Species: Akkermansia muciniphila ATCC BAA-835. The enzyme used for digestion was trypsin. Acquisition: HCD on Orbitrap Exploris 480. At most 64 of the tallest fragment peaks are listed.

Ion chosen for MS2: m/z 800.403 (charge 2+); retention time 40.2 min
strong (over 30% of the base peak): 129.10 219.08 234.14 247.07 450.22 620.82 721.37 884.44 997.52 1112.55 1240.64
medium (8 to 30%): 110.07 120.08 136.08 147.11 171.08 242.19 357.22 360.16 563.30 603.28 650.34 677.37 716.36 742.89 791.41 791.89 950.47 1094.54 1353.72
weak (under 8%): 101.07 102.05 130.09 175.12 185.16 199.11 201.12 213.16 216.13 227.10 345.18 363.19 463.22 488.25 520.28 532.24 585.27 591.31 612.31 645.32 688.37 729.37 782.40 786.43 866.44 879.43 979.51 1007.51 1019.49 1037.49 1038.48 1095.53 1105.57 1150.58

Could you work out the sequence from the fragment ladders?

The precursor is at m/z 800.403, its charge is 2+, and its neutral mass is 1598.791 Da.

The y ladder begins at 19.018 (water plus a proton) and is read from the C-terminus:
y1 147.11: +128.09 = K
y2 234.14: +87.03 = S
y3 363.19: +129.05 = E
y4 450.22: +87.03 = S
y5 563.30: +113.08 = L/I
y6 650.34: +87.04 = S
y7 721.37: +71.03 = A
y8 884.44: +163.07 = Y
y9 997.52: +113.08 = L/I
y10 1112.55: +115.03 = D
y11 1240.64: +128.09 = K
y12 1353.72: +113.08 = L/I
The gap from the last y ion to the whole peptide (MH+) is 246.08, which corresponds to a gap that fits D + M (order open)

b fragments, read from the N-terminus, starting with one proton (1.007):
b2 247.07: +246.06 = a gap that fits D + M (order open)
b3 360.16: +113.09 = L/I
b4 488.25: +128.09 = K
b5 603.28: +115.03 = D
b6 716.36: +113.08 = L/I
b7 879.43: +163.07 = Y
b8 950.47: +71.04 = A
b9 1037.49: +87.02 = S
b10 1150.58: +113.09 = L/I

Reading, N- to C-terminus: [gap 246.06]LKDLYASLSESK (unresolved stretches are given as masses). Leu and Ile weigh the same, so both are written L.

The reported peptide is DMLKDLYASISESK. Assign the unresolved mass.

- DM: calculated 246.067, observed 246.06
Peptide mass: 1598.786 Da (calculated).

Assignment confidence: 99%
Marked peaks: 102.05 is imm. E; 129.10 is y1-H2O; 130.09 is y1-NH3; 136.08 is imm. Y; 147.11 is y1; 201.12 is SI internal; 216.13 is y2-H2O; 219.08 is a2; 234.14 is y2; 242.19 is LK internal; 247.07 is b2; 345.18 is y3-H2O; 357.22 is LKD internal; 360.16 is b3; 363.19 is y3; 450.22 is y4; 463.22 is DLYA internal; 488.25 is b4; 520.28 is KDLY internal; 563.30 is y5; 585.27 is b5-H2O; 603.28 is b5; 612.31 is y11-NH3²⁺; 620.82 is y11²⁺; 650.34 is y6; 677.37 is y12²⁺; 688.37 is a6; 716.36 is b6; 721.37 is y7; 742.89 is y13²⁺; 791.89 is precursor-NH3²⁺; 879.43 is b7; 884.44 is y8; 950.47 is b8; 979.51 is y9-H2O; 997.52 is y9; 1019.49 is b9-H2O; 1037.49 is b9; 1094.54 is y10-H2O; 1112.55 is y10; 1150.58 is b10; 1240.64 is y11; 1353.72 is y12